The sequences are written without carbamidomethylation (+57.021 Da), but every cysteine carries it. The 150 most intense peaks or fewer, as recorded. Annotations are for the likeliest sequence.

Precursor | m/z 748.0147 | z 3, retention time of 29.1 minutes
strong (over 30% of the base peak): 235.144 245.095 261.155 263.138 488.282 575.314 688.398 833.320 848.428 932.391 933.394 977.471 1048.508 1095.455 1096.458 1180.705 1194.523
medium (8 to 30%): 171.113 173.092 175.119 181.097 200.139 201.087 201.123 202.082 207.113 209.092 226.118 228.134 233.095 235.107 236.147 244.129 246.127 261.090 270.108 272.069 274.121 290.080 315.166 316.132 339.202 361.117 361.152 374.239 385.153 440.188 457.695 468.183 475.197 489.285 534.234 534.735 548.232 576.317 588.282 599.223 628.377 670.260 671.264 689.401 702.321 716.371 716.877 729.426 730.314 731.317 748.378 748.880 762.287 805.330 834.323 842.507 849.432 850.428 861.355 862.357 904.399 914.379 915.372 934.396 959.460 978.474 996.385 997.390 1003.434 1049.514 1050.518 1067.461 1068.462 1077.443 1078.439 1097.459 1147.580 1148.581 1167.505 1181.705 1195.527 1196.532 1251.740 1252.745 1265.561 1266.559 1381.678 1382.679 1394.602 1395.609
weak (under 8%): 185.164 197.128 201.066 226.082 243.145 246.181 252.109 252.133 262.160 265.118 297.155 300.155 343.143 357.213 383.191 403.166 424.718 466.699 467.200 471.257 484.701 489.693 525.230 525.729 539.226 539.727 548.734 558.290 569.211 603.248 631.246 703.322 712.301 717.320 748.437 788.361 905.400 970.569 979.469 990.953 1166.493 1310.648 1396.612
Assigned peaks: y2 at 261.16, y3 at 374.24, y4 at 488.28, y5 at 575.31, y6 at 688.40, y7 at 848.43, y7 2+ at 424.72, y8 at 977.47, y9 at 1048.51, y10 at 1147.58, y11 at 1310.65, y12 at 1381.68, b2 at 263.14, b6 at 730.31, b7 at 861.36, b8 at 932.39, b8 2+ at 466.70, b9 at 1095.46, b9 2+ at 548.23, b10 at 1194.52, b11 at 1265.56, b12 at 1394.60, y2-H2O at 243.15, y2-NH3 at 244.13, y3-NH3 at 357.21, y4-NH3 at 471.26, y5-NH3 at 558.29, y8-H2O at 959.46, b6-H2O at 712.30, b8-H2O at 914.38, b8-NH3 at 915.37, b8-H2O 2+ at 457.70, b9-H2O at 1077.44, b9-H2O 2+ at 539.23, a2 at 235.14, a6 at 702.32, a8 at 904.40, a9 at 1067.46, internal-VA at 171.11, internal-AE-CO at 173.09, internal-NI-CO at 200.14, internal-AE at 201.09, internal-LS at 201.12, internal-SN at 202.08, internal-AY-CO at 207.11, internal-NI at 228.13, internal-AY at 235.11, internal-CL-CO at 246.13, internal-NH at 252.11, internal-YT at 265.12, internal-EC-H2O at 272.07, internal-CL at 274.12, internal-EC at 290.08, internal-LSN-H2O at 297.16, internal-VAE at 300.16, internal-LSN at 315.17, internal-CLS-H2O at 343.14, internal-AEC at 361.12, internal-CLS at 361.15, internal-ECL-H2O at 385.15, internal-ECL at 403.17, internal-TDNH at 468.18, internal-CLSN at 475.20, a2 isotope at 236.15, y2 isotope at 262.16, b8 2+ isotope at 467.20, y4 isotope at 489.29, b9-H2O 2+ isotope at 539.73, b9 2+ isotope at 548.73, y5 isotope at 576.32, y6 isotope at 689.40, a6 isotope at 703.32, b6 isotope at 731.32, y7 isotope at 849.43, y7 2nd isotope at 850.43, b7 isotope at 862.36, a8 isotope at 905.40, b8 isotope at 933.39, b8 2nd isotope at 934.40, y8 isotope at 978.47, y9 isotope at 1049.51, y9 2nd isotope at 1050.52, a9 isotope at 1068.46, b9-H2O isotope at 1078.44, b9 isotope at 1096.46, b9 2nd isotope at 1097.46, y10 isotope at 1148.58, b10 isotope at 1195.53, b10 2nd isotope at 1196.53, b11 isotope at 1266.56, y12 isotope at 1382.68, b12 isotope at 1395.61, b12 2nd isotope at 1396.61
Ranking:
  VYTDNHMAYVAECLSNINK, probability 99%
Chemical formula: C96H148N26O32S2
Calculated mass: 2241.0194 Da
Cleavages seen: 13 of 18
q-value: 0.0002
Observed mass: 2241.022 Da

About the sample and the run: Experimental condition: organism: SEM1b microbial consortium (Ruminiclostridium thermocellum, Coprothermobacter proteolyticus, Methanothermobacter thermautotrophicus and others); material: cells from culture; medium: spruce cellulose medium; time: 13 h. The digesting enzyme was trypsin. Fragment spectra were generated by HCD and measured on Q Exactive.